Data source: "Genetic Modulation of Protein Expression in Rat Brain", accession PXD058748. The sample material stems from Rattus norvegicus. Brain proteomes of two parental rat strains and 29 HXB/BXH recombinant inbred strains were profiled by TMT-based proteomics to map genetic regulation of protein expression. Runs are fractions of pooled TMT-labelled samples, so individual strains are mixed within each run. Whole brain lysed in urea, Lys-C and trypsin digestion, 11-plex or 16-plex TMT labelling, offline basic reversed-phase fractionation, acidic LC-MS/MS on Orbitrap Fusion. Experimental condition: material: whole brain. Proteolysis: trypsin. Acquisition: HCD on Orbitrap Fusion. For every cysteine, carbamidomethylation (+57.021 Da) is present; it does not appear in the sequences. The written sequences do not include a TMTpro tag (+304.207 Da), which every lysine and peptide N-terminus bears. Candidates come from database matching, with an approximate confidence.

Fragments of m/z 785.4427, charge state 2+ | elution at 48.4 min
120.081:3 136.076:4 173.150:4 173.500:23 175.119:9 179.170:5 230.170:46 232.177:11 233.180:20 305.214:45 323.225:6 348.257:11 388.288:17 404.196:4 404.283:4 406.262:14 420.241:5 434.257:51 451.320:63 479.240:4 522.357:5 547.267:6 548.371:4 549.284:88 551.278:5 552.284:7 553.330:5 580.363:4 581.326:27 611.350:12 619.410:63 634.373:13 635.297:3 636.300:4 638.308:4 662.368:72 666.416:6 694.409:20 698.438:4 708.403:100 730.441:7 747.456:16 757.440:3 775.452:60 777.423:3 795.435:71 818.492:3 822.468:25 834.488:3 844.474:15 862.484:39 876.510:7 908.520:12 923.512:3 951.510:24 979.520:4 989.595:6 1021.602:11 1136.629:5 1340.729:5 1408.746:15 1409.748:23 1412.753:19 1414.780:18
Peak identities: y3 = 708.403; b2 = 549.284; b3 = 662.368; y4 = 795.435; y1 = 451.320; b4 = 775.452; b1 = 434.257; tag ion = 305.214; b5 = 862.484; a4 = 747.456; b5-18 = 844.474; a1 = 406.262; a3 = 634.373; y5 = 908.520; y2 = 611.350; y6 = 1021.602; y7 = 1136.629; a5 = 834.488; b4-18 = 757.440; y4-18 = 777.423
Best match: EDLISPCK
Match probability: 99%
Chemical formula: C56[13C]14H118N12[15N]4O21S
Theoretical neutral mass: 1568.8729 Da
Precursor error: -1.3 ppm
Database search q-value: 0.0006
Source protein: Rho-associated protein kinase (Rock1, D4A5S0)
Neutral mass: 1568.871 Da